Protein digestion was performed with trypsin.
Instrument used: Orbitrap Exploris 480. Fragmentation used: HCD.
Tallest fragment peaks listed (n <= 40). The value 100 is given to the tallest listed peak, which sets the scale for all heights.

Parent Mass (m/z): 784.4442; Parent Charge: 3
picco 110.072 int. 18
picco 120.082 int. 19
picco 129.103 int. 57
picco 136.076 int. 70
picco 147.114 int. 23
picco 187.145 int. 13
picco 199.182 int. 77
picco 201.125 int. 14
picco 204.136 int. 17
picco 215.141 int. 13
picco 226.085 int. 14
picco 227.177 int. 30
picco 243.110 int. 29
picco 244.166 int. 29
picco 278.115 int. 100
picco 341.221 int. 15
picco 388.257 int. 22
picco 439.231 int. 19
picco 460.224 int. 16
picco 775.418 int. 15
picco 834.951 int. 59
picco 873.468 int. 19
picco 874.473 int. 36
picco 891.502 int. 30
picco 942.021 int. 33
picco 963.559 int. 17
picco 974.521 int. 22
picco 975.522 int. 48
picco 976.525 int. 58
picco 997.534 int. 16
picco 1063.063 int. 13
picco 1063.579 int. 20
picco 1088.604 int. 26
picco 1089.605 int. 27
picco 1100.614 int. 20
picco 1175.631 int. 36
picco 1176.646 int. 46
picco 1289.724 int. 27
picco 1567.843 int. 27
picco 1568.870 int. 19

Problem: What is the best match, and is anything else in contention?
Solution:
1. IINQTITPEIQHSLVQEFIK (high, 99%)

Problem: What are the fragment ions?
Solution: 199.182 a2; 834.951 y14++; 129.103 y1-H2O; 942.021 y16++; 227.177 b2; 891.502 y15++; 1567.843 y13; 147.114 y1; 1100.614 y9; 120.082 imm. F; 110.072 imm. H; 204.136 y3++; 963.559 y8; 997.534 y17-NH3++; 775.418 y13-H2O++; 341.221 b3; 1063.063 y18++

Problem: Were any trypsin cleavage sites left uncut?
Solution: No missed cleavages.

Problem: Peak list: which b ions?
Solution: b2 and b3.

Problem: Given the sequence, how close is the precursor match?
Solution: The expected m/z is 784.4372, making the error +9.0 ppm.

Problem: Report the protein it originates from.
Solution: ATP synthase subunit b (atpF, A0A1M4YIV0, Desulfofundulus australicus), residues 138 to 157 (not unique: other genes encoding it, 1).